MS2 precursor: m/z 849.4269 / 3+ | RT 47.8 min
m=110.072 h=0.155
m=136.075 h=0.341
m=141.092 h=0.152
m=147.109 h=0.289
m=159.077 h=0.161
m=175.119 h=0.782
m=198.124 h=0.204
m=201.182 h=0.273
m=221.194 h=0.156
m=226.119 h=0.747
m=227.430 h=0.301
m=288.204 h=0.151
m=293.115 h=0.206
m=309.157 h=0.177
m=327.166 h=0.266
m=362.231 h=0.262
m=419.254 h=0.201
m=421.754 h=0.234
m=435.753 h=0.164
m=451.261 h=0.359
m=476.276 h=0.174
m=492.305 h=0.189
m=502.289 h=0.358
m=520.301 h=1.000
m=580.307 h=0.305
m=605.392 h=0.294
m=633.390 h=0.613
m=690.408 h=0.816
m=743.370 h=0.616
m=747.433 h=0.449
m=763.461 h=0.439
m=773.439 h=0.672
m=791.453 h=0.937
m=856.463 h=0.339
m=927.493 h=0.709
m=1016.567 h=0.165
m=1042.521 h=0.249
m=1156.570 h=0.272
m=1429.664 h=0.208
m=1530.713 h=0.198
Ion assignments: 136.075 is Y immonium, 159.077 is int. GT, 175.119 is y1, 198.124 is int. PQ-CO, 226.119 is int. PQ, 288.204 is y2, 293.115 is int. YE, 309.157 is int. TPQ-H2O, 327.166 is int. TPQ, 362.231 is b1, 419.254 is b2, 451.261 is y3, 492.305 is a3, 502.289 is b3-H2O, 520.301 is b3, 580.307 is y4, 605.392 is a4, 633.390 is b4, 690.408 is b5, 743.370 is y5, 763.461 is a6, 773.439 is b6-H2O, 791.453 is b6, 856.463 is y6, 927.493 is y7, 1016.567 is b8, 1042.521 is y8, 1156.570 is y9, 1429.664 is y12, 1530.713 is y13
Proposed sequence: (+304.21)-GGTLGTPQTGSENDALYEYLR
Reliability: confident
Lower-ranked matches: none
Theoretical neutral mass: 2545.2603 Da; Explained intensity: 84%; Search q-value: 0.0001; Residues whose order the peaks leave open: P7-Q8, G10-E12

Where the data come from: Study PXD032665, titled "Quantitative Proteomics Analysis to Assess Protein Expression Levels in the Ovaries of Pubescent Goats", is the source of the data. Origin (species): Capra hircus. Experimental condition: strain: Anhui white goat; material: ovary; itraq mix: prepubertal and pubertal ovaries. Proteolysis: trypsin. These spectra were measured on Q Exactive HF.